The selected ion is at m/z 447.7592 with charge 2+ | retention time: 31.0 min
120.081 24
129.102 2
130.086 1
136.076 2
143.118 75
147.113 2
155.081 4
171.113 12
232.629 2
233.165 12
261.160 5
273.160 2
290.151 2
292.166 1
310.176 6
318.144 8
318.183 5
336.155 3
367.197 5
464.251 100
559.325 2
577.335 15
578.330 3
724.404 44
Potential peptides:
* GIFLPGYK (prob. 99%)
Mods: none
Error: +3.1 ppm
Matched intensity: 97%
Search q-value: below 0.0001
Protein match: 4-hydroxyphenylpyruvate dioxygenase (Celly_1077, F0REV1)
Location: 161-168
Species: Cellulophaga lytica
Residues the ladder does not order: G1-I2
Fragment matches:
120.081 24 immonium F
129.102 2 y1-H2O
130.086 1 y1-NH3
136.076 2 immonium Y
143.118 75 a2
147.113 2 y1
155.081 4 internal PG
171.113 12 b2
232.629 2 y4++
233.165 12 internal IF-CO
261.160 5 internal IF
273.160 2 ?
290.151 2 ?
292.166 1 y2-H2O
310.176 6 y2
318.144 8 internal PGY
318.183 5 b3
336.155 3 ?
367.197 5 y3
464.251 100 y4
559.325 2 ?
577.335 15 y5
578.330 3 ?
724.404 44 y6

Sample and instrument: Organisms in this study: Cellulophaga lytica and Pseudosulfitobacter pseudonitzschiae. The sample: material: cells from agar colonies; medium: RMAR agar (1.2% agar). Enzyme used for proteolysis: trypsin. Which instrument and fragmentation? Orbitrap Exploris 480 and HCD.